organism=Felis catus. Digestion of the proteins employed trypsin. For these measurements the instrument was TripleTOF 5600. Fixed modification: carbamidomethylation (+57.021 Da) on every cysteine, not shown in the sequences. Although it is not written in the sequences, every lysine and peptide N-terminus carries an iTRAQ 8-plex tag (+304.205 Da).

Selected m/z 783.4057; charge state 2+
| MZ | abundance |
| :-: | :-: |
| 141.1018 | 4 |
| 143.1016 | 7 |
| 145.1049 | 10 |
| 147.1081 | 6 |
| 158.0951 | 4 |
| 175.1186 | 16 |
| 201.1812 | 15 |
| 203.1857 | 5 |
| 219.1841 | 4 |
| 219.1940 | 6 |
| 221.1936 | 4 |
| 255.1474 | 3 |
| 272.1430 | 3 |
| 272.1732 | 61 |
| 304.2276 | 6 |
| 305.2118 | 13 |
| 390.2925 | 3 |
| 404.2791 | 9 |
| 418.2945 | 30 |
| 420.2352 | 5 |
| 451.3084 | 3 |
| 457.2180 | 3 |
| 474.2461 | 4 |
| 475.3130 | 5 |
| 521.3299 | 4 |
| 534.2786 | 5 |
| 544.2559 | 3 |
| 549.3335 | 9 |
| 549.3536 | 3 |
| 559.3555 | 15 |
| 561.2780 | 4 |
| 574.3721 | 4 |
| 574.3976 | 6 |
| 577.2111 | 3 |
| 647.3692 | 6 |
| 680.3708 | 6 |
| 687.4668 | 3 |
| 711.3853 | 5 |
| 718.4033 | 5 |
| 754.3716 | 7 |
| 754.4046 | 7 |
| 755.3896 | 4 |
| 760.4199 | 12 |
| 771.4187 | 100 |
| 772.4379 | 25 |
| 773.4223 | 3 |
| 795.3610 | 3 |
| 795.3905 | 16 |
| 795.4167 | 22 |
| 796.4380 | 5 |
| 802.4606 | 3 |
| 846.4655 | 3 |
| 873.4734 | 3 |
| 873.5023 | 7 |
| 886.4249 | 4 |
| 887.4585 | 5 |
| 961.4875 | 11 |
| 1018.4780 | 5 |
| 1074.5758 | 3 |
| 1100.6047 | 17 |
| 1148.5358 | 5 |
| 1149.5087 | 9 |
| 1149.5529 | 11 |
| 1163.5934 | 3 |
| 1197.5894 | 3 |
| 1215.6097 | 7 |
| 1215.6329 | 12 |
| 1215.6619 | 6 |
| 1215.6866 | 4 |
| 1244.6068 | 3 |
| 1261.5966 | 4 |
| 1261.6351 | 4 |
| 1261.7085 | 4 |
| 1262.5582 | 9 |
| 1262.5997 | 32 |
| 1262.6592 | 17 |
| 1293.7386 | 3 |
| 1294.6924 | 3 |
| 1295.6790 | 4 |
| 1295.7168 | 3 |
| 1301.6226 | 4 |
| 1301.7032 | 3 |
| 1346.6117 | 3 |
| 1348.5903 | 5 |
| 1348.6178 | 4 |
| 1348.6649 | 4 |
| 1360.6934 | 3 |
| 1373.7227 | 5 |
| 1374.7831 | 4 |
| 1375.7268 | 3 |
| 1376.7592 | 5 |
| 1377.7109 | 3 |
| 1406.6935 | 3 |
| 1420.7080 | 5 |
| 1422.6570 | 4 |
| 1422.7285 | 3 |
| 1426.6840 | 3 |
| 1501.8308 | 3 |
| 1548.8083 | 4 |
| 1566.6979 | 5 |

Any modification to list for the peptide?
No, nothing to report.

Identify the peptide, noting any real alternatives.
LMMDPLSGQNR, secure, 99%

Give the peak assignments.
y7+ 771.4187, b1+ 418.2945, b4+ 795.4167, y1+ 175.1186, whole tag 305.2118, b2+ 549.3335, y7-NH3+ 754.3716, b3+ 680.3708, y10+ 1148.5358, y5+ 561.2780, y8+ 886.4249, y4+ 474.2461, y1-NH3+ 158.0951, y5-NH3+ 544.2559, b7-H2O+ 1074.5758, y4-NH3+ 457.2180

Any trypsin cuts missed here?
No missed sites.

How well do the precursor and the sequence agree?
The m/z calculates to 783.4077, so the error is -2.5 ppm.

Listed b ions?
b1, b2, b3 and b4.

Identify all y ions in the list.
y1, y4, y5, y7, y8 and y10.